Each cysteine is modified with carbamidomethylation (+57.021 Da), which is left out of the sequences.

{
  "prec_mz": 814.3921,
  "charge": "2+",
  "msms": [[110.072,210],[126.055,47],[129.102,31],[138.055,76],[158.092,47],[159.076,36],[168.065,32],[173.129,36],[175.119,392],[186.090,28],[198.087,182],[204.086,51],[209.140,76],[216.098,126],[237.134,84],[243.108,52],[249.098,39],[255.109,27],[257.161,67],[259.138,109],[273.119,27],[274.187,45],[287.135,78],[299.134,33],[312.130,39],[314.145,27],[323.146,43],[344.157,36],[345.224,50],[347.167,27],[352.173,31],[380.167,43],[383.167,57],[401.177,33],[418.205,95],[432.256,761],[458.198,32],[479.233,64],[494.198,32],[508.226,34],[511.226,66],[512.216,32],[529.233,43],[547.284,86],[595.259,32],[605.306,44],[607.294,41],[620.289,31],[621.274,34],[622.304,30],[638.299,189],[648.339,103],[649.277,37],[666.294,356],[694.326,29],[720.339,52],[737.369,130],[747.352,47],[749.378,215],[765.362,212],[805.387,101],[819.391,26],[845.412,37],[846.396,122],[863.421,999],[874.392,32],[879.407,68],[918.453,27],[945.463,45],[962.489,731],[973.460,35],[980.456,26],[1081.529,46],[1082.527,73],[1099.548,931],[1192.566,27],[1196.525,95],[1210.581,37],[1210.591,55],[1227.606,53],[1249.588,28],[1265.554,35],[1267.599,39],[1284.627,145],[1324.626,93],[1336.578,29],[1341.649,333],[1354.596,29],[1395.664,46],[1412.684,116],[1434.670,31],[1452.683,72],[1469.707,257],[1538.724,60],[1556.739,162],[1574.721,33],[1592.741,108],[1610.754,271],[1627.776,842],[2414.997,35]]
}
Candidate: ASGAGGQHVNTTDSAVR (confidence 0.99)
PTMs: none | Calculated mass: 1626.7710 Da | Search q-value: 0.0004 | Observed mass: 1626.770 Da | Order not shown by the fragments: none
Matched peaks: 110.072 (imm(H)), 158.092 (y1-NH3), 159.076 (b2), 175.119 (y1), 198.087 (b3-H2O), 209.140 (int HV-CO), 216.098 (b3), 237.134 (int HV), 243.108 (int GGQ), 257.161 (y2-NH3), 259.138 (a4), 273.119 (int SGAG), 274.187 (y2), 287.135 (b4), 314.145 (int AGGQ), 323.146 (int GQH), 344.157 (b5), 345.224 (y3), 380.167 (int GGQH), 383.167 (b6-H2O), 401.177 (b6), 432.256 (y4), 479.233 (int QHVN), 511.226 (b7-H2O), 529.233 (b7), 547.284 (y5), 605.306 (y11-H2O 2+), 638.299 (a8), 666.294 (b8), 737.369 (a9), 747.352 (b9-H2O), 749.378 (y7), 765.362 (b9), 805.387 (p-H2O 2+), 845.412 (y8-H2O), 846.396 (y8-NH3), 863.421 (y8), 879.407 (b10), 945.463 (y9-NH3), 962.489 (y9), 980.456 (b11), 1081.529 (y10-H2O), 1082.527 (y10-NH3), 1099.548 (y10), 1196.525 (b13), 1210.581 (y11-NH3), 1227.606 (y11), 1265.554 (b14-H2O), 1267.599 (y12-NH3), 1284.627 (y12), 1324.626 (y13-NH3), 1336.578 (b15-H2O), 1341.649 (y13), 1354.596 (b15), 1395.664 (y14-NH3), 1412.684 (y14), 1452.683 (y15-NH3), 1469.707 (y15), 1538.724 (y16-H2O), 1556.739 (y16), 1627.776 (p)

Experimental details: Species listed for the study: Spodoptera frugiperda and Trichoplusia ni. Sample conditions: strain: Sf21; material: cells; extract: tryptic peptides, high pH reversed-phase prefractionated; method: MaxQuant Andromeda peak list, HCD FTMS. Proteolysis was carried out with trypsin. Charge deconvolution was applied to those fragments whose charge was readable.